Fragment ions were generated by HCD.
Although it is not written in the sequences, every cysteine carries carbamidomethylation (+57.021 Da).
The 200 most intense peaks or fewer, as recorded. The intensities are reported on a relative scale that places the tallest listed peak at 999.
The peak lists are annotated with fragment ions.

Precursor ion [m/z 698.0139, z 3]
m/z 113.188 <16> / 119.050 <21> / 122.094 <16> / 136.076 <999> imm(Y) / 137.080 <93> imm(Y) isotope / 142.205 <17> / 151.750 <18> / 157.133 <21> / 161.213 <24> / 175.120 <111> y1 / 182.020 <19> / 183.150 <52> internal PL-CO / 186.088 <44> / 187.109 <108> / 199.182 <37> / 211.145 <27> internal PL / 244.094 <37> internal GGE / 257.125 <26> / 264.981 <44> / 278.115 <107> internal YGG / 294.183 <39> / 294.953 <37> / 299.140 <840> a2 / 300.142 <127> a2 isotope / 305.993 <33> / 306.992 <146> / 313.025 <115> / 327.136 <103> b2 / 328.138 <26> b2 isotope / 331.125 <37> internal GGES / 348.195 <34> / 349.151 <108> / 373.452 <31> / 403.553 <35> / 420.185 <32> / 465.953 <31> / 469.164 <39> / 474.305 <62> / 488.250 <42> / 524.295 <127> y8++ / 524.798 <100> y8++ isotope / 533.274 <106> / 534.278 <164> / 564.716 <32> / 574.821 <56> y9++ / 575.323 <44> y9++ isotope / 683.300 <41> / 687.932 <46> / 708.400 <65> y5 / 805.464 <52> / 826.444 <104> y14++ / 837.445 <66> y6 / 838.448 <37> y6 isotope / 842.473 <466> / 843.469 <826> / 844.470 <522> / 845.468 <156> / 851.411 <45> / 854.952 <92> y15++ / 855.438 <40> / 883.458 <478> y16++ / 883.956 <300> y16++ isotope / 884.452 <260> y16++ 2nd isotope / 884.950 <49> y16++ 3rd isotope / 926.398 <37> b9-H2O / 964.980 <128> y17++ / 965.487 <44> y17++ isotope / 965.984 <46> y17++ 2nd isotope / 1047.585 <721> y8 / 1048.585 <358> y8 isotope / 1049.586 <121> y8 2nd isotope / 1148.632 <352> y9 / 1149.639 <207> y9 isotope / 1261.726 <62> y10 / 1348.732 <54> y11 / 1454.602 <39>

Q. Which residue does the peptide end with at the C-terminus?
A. It is arginine (R).

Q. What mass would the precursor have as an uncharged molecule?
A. In daltons, 2091.020, from (m/z − 1.00728) × 3.

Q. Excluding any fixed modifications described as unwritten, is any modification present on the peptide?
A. No, none.

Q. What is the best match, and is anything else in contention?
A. YYGGESSSITPLEELYKR [very strong]

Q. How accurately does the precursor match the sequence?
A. Calculated m/z: 698.0126; error: +1.8 ppm.